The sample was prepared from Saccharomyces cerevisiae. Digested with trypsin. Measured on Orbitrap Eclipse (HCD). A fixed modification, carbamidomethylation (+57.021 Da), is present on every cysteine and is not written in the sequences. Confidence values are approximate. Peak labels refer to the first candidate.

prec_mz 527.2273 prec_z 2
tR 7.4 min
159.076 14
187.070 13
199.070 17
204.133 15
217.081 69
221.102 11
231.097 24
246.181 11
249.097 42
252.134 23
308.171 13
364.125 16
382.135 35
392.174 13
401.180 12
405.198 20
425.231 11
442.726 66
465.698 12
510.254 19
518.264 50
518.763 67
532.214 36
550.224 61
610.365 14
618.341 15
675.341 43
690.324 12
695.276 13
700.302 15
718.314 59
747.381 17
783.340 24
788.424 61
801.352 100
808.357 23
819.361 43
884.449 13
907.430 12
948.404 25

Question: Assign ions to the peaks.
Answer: b3 at 382.135, b5 at 550.224, b7 at 718.314, b8 at 819.361, b9 at 948.404, b3-18 at 364.125, b5-18 at 532.214, b7-18 at 700.302, b8-18 at 801.352, b8-18^2 at 401.180, b9-18^2 at 465.698, a2 at 217.081, a7 at 690.324, internal TE at 231.097

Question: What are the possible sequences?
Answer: EDHPAPATES
Estimated confidence: 0.99

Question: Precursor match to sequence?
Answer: m/z calculated: 527.2278. Resulting error: -1.0 ppm.

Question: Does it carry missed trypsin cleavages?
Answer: The peptide contains none.

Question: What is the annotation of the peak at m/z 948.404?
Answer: The peak at m/z 948.404 is b9: the first 9 residues (EDHPAPATE), charge 1+.